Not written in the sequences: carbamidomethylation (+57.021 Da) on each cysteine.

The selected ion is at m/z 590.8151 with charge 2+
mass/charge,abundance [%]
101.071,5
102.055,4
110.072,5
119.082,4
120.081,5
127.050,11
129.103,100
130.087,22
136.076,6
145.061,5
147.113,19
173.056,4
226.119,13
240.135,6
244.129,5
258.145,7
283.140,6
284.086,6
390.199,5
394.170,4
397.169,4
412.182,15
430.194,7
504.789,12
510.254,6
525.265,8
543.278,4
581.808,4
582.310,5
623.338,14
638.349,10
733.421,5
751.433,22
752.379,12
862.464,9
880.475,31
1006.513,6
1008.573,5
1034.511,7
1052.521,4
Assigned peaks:
129.103: y1-H2O
880.475: y8
751.433: y7
130.087: y1-NH3
147.113: y1
412.182: y4
504.789: y9^2+
638.349: y6
862.464: y8-H2O
525.265: y5
430.194: b4
1034.511: b10
258.145: internal KE
1006.513: a10
283.140: b3-H2O
240.135: internal KE-H2O
733.421: y7-H2O
1008.573: y9
582.310: parent-H2O^2+ iso1
244.129: internal DK
145.061: a2
581.808: parent-H2O^2+
173.056: b2
394.170: y4-H2O
543.278: b5
102.055: immonium E
Best match: GDKELLIGGEK with a sodium ion in place of a proton (+21.982 Da); the site is not settled (strong, 90%)
Precursor neutral mass: 1179.616 Da

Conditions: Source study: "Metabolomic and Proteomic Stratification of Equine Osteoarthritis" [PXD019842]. The sample was taken from Equus caballus. Synovial fluid treated with hyaluronidase and filtered; native or ProteoMiner-depleted; trypsin (plus Lys-C for depleted) digestion; nanoLC Q Exactive, 60, 90 or 120 min gradients. Conditions of this sample: material: synovial fluid; extract: native (no depletion). enzyme=trypsin. Data were collected on Q Exactive.